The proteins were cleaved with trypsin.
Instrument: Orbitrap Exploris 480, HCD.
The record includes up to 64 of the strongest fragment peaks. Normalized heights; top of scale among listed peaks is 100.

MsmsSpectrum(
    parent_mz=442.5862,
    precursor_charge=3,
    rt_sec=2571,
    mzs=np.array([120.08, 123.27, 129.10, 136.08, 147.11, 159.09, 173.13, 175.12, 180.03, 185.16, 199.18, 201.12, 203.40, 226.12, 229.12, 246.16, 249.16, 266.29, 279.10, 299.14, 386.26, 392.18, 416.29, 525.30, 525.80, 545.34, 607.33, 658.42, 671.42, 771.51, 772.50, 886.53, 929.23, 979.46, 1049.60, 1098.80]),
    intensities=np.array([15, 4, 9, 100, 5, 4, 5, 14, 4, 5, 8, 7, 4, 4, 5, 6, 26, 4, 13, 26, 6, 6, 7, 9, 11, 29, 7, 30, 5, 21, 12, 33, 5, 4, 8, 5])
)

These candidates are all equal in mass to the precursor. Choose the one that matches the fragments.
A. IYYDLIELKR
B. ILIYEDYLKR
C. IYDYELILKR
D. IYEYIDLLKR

Candidate A. Matched fragment ions of the b and y series: 9 for A, 2 for B, 7 for C and 4 for D.

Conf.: almost certain, 99%
Matched peaks: immonium Y = 136.08; y1 = 175.12; internal DL-CO = 201.12; internal DL = 229.12; a2 = 249.16; internal YD = 279.10; y6++ = 386.26; internal YDL = 392.18; y3 = 416.29; y8++ = 525.30; y8++ 13C = 525.80; y4 = 545.34; y5 = 658.42; y6 = 771.51; y7 = 886.53; y8 = 1049.60